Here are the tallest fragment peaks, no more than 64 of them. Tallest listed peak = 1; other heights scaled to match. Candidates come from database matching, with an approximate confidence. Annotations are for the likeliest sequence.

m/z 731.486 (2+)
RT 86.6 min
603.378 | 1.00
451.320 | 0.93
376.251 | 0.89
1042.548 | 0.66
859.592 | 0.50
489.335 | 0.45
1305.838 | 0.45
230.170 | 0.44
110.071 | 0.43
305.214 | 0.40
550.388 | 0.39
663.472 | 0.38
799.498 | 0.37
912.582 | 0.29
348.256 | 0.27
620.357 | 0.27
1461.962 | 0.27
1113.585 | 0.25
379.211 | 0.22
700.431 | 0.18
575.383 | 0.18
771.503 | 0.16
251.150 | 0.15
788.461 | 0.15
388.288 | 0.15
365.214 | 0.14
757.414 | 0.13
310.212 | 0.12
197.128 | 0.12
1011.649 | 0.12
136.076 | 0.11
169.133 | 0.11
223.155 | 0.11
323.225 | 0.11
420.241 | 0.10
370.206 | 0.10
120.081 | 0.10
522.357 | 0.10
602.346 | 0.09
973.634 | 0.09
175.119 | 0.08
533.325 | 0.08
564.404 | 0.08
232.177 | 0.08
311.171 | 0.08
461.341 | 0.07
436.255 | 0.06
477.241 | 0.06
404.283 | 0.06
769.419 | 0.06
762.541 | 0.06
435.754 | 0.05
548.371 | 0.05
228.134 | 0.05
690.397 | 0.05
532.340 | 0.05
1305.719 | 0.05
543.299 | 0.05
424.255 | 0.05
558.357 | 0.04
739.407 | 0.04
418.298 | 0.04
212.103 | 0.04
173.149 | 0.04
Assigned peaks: {"451.320": "y1 +K[+304.2071]", "550.388": "y2 +V", "663.472": "y3 +L", "762.541": "y4 +V", "859.592": "y5 +P", "973.634": "y6 +N", "376.251": "b1 +[+304.2071]-A", "489.335": "b2 +L", "603.378": "b3 +N", "700.431": "b4 +P", "799.498": "b5 +V", "912.582": "b6 +L", "1011.649": "b7 +V", "348.256": "a1", "461.341": "a2", "575.383": "a3", "771.503": "a5", "1461.962": "precursor", "169.133": "internal PV-CO", "197.128": "internal PV", "212.103": "internal NP", "228.134": "internal LN", "310.212": "internal PVL", "311.171": "internal NPV", "424.255": "internal LNPV", "305.214": "intact tag"}
ID: [+304.2071]-ALNPVLVK[+304.2071] (0.99)
Modified residues: a TMTpro tag on the N-terminus and a TMTpro tag on K8
Theoretical neutral mass: 1460.9576 Da
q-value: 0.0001
Protein match: Sulfate transporter (Slc26a2, Q62273)
Residues: 603-610
Order not fixed by the main ion series: none

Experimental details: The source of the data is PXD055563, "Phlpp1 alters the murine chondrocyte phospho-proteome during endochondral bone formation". This one is from Mus musculus. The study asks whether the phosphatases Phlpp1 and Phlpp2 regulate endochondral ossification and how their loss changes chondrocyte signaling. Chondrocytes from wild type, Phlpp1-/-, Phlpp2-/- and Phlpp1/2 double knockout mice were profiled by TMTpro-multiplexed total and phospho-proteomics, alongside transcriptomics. Cleaved with trypsin. The instrument was Orbitrap Fusion Lumos.